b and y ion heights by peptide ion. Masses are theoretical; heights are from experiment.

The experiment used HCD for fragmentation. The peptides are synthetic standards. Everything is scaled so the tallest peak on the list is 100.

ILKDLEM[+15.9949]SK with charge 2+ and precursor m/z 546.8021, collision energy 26
147.1128 2 y1
227.1754 26 b2
234.1448 5 y2
355.2704 2 b3
381.1802 7 y3
433.7180 100 y7^2
470.2973 6 b4
490.2601 55 y8^2
510.2228 8 y4
583.3813 3 b5
623.3069 13 y5
712.4240 4 b6
738.3339 59 y6
859.4594 3 b7
866.4288 85 y7
946.4914 1 b8
979.5129 12 y8

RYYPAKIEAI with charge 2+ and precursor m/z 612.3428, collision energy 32
132.1019 17 y1
203.1390 15 y2
320.1717 4 b2
332.1816 5 y3
371.2289 2 y7^2
390.2136 4 b6^2
446.7556 28 b7^2
483.2350 37 b3
511.2769 36 b8^2
546.7955 30 b9^2
573.3607 3 y5
580.2878 3 b4
651.3250 100 b5
741.4505 2 y7
779.4199 78 b6
892.5040 23 b7
1021.5466 11 b8
1092.5836 3 b9

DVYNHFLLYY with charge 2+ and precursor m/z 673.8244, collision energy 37
182.0812 61 y1
215.1026 7 b2
345.1445 36 y2
378.1660 5 b3
492.2089 7 b4
629.2678 68 b5
776.3362 100 b6
855.4399 2 y6
889.4203 74 b7
1002.5043 21 b8

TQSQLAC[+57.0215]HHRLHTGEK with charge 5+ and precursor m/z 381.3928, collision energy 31
147.1128 47 y1
217.6159 2 y4^2
230.1135 100 b2
276.1554 6 y2
286.1454 3 y5^2
317.1456 24 b3
326.5140 7 y8^3
333.1768 27 y3
342.6874 2 y6^2
372.2003 25 y9^3
420.7379 20 y7^2
425.5439 70 y10^3
434.2245 30 y4
445.2041 21 b4
449.2229 89 y11^3
486.9176 19 y12^3
489.2674 87 y8^2
524.2600 41 b13^3
557.7969 66 y9^2
558.2882 47 b5
571.2834 11 y5
586.2814 10 b15^3
610.2911 6 b10^2
637.8122 35 y10^2
673.3307 32 y11^2
684.3675 8 y6
785.8864 2 b13^2
840.4686 7 y7
977.5275 8 y8